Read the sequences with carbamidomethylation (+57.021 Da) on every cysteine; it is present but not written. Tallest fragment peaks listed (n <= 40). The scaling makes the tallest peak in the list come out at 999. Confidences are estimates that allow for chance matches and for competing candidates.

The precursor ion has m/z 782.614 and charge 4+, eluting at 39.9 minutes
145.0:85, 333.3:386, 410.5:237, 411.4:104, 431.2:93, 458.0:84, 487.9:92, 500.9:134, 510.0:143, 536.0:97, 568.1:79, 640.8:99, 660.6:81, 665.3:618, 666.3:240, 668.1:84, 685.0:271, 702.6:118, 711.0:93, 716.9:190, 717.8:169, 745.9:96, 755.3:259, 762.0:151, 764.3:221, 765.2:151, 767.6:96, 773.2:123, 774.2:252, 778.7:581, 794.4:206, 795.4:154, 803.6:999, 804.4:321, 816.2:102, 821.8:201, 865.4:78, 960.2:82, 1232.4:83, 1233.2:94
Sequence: RRPTTAHPTPCQSDPSETENAEPHQQR
Reliability: 0.99
Formula: C126H199N45O47S
Calculated monoisotopic mass: 3126.4286 Da
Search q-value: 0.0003
From protein: SPOC domain-containing protein 1 (Spocd1, B1ASB6)
Residues: 368-394
Protein's organism: Mus musculus
Observed mass: 3126.427 Da
Stretches of unproven order: R1-T9, P10-Q12, P15-E17, T18-N20, Q25-R27
Fragment matches:
145.0:85 "n/a", 333.3:386 "y5(2+)", 410.5:237 "b3 or b7(2+)", 411.4:104 "n/a", 431.2:93 "y3", 458.0:84 "n/a", 487.9:92 "n/a", 500.9:134 "n/a", 510.0:143 "b9(2+)", 536.0:97 "b14(3+)", 568.1:79 "y4", 640.8:99 "n/a", 660.6:81 "n/a", 665.3:618 "y5", 666.3:240 "y5 M+1", 668.1:84 "n/a", 685.0:271 "n/a", 702.6:118 "b12(2+)", 711.0:93 "n/a", 716.9:190 "n/a", 717.8:169 "n/a", 745.9:96 "b13(2+)", 755.3:259 "b20(3+)", 762.0:151 "y13(2+)", 764.3:221 "n/a", 765.2:151 "n/a", 767.6:96 "n/a", 773.2:123 "n/a", 774.2:252 "n/a", 778.7:581 "n/a", 794.4:206 "y6", 795.4:154 "n/a", 803.6:999 "b14(2+)", 804.4:321 "n/a", 816.2:102 "n/a", 821.8:201 "b22(3+)", 865.4:78 "y7", 960.2:82 "b17(2+)", 1232.4:83 "b22(2+)", 1233.2:94 "n/a"

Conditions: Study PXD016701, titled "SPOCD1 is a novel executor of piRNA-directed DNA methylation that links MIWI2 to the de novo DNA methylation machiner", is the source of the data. This sample is of Mus musculus origin. The study asks how the piRNA-guided protein MIWI2 directs de novo DNA methylation of young transposable elements in male foetal germ cells. Anti-HA affinity purifications from foetal testes of mice carrying HA-tagged SPOCD1 were compared with the same purification from wild-type testes to find SPOCD1-associated proteins, with lysates treated with benzonase. Sample conditions: material: foetal testis; time: embryonic day 16.5; genotype: Spocd1 HA-tagged (Spocd1HA/+); treatment: benzonase; extract: anti-HA immunoprecipitation. Cleaved with trypsin. Instrument = Orbitrap Fusion Lumos; fragmentation = HCD. Expect fragment mass errors of up to 0.5 m/z.